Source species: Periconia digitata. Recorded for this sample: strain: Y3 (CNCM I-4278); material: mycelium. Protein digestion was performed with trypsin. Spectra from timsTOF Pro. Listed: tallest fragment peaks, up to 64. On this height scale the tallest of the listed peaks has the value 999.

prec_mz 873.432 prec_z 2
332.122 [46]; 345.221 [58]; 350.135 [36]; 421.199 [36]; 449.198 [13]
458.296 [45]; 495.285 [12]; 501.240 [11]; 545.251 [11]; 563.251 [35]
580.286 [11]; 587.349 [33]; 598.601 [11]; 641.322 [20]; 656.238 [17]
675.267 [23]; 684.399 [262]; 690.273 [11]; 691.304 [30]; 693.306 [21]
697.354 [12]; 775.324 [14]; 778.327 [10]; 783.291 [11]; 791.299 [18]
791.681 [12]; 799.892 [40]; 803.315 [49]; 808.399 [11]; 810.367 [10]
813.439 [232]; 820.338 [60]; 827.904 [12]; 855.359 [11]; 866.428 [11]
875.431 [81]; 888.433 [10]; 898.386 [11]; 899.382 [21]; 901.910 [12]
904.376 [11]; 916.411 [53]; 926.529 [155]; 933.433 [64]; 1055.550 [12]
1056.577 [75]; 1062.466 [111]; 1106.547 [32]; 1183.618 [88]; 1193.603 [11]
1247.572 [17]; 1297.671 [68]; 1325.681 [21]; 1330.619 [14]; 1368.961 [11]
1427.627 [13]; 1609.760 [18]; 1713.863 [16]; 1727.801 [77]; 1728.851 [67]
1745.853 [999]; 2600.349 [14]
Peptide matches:
1. FSDVNQEIEPEIAVR, 99%
Elemental formula: C76H120N20O27 | Intensity explained: 73% | Cleavages seen: 10 of 14 | Source protein: non-specific serine/threonine protein kinase (PDIGIT_LOCUS5588, A0A9W4UDZ9) | Protein positions: 14-28 | Precursor neutral mass: 1744.849 Da
What each peak is:
332.122 [46] = b3-H2O; 345.221 [58] = y3; 350.135 [36] = b3; 421.199 [36] = n/a; 449.198 [13] = b4
458.296 [45] = n/a; 495.285 [12] = n/a; 501.240 [11] = n/a; 545.251 [11] = n/a; 563.251 [35] = b5
580.286 [11] = n/a; 587.349 [33] = y5; 598.601 [11] = n/a; 641.322 [20] = n/a; 656.238 [17] = n/a
675.267 [23] = n/a; 684.399 [262] = y6; 690.273 [11] = n/a; 691.304 [30] = b6; 693.306 [21] = n/a
697.354 [12] = n/a; 775.324 [14] = n/a; 778.327 [10] = n/a; 783.291 [11] = n/a; 791.299 [18] = n/a
791.681 [12] = n/a; 799.892 [40] = y14++; 803.315 [49] = b7-NH3; 808.399 [11] = n/a; 810.367 [10] = n/a
813.439 [232] = y7; 820.338 [60] = b7; 827.904 [12] = n/a; 855.359 [11] = n/a; 866.428 [11] = n/a
875.431 [81] = n/a; 888.433 [10] = n/a; 898.386 [11] = n/a; 899.382 [21] = n/a; 901.910 [12] = n/a
904.376 [11] = n/a; 916.411 [53] = b8-NH3; 926.529 [155] = y8; 933.433 [64] = b8; 1055.550 [12] = y9
1056.577 [75] = n/a; 1062.466 [111] = b9; 1106.547 [32] = n/a; 1183.618 [88] = y10; 1193.603 [11] = n/a
1247.572 [17] = n/a; 1297.671 [68] = y11; 1325.681 [21] = n/a; 1330.619 [14] = n/a; 1368.961 [11] = n/a
1427.627 [13] = n/a; 1609.760 [18] = n/a; 1713.863 [16] = n/a; 1727.801 [77] = n/a; 1728.851 [67] = n/a
1745.853 [999] = precursor; 2600.349 [14] = n/a